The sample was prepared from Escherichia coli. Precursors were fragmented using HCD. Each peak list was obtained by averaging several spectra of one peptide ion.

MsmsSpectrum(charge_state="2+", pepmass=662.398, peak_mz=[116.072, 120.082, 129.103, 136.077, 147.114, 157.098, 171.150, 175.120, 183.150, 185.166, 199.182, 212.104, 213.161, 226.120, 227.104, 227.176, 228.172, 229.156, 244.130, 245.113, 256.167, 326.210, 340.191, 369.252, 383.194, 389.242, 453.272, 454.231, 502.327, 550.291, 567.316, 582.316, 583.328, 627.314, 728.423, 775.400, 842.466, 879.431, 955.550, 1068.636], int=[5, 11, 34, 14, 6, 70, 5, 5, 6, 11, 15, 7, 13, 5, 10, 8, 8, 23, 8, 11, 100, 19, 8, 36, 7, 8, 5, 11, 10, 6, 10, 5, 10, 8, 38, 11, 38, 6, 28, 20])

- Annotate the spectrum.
  147.114 is y_1 | 389.242 is y_3 | 502.327 is y_4 | 728.423 is y_6 | 842.466 is y_7 | 955.550 is y_8 | 1068.636 is y_9 | 157.098 is b_1 | 256.167 is b_2 | 369.252 is b_3 | 129.103 is a_1 | 228.172 is a_2 | 185.166 is internal VL-CO | 199.182 is internal LI-CO | 212.104 is internal NP | 213.161 is internal VL | 227.104 is internal PE | 227.176 is internal LI | 340.191 is internal PEL | 453.272 is internal PELL | 454.231 is internal INPE | 582.316 is internal PELLE

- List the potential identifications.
  (carb)-LVLINPELLEK
Estimated probability: 0.99
Could also be: none

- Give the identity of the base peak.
  m/z 256.167 is assigned as b_2, that is, the first 2 residues (LV), charge 1+.

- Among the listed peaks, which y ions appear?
  y1, y3, y4, y6, y7, y8 and y9.

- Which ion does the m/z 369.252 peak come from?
  What appears at m/z 369.252 is b_3, namely the first 3 residues (LVL), charge 1+.